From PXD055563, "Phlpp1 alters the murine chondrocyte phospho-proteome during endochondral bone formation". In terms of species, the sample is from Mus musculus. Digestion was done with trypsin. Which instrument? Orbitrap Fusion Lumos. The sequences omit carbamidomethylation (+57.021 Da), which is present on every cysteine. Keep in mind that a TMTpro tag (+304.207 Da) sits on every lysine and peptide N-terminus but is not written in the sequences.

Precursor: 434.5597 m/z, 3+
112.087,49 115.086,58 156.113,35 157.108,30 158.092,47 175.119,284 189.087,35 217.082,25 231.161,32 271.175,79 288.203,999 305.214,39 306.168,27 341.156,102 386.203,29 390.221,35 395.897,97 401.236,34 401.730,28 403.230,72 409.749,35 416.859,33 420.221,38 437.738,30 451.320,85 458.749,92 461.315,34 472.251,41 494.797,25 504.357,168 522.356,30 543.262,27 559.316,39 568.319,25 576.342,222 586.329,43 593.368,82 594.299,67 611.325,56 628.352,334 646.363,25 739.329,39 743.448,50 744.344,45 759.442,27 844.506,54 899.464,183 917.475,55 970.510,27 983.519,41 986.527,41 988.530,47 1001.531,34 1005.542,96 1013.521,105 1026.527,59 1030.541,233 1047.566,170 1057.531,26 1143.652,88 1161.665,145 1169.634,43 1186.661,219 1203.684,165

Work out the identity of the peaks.
112.087 -> R-NH3 immonium, 157.108 -> y1-H2O, 158.092 -> y1-NH3, 175.119 -> y1, 231.161 -> b1 2+, 271.175 -> y2-NH3, 288.203 -> y2, 305.214 -> cleaved tag, 386.203 -> y3-NH3, 401.236 -> b4-H3PO4 2+, 403.230 -> y3, 458.749 -> b5-H3PO4 2+, 461.315 -> b1, 559.316 -> b2-NH3, 576.342 -> b2, 628.352 -> y5-H3PO4

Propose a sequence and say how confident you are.
RDS(ph)RDIR
Assignment confidence: high

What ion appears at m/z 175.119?
The peak at m/z 175.119 is assigned to y1, which represents the last residue (R), charge 1+.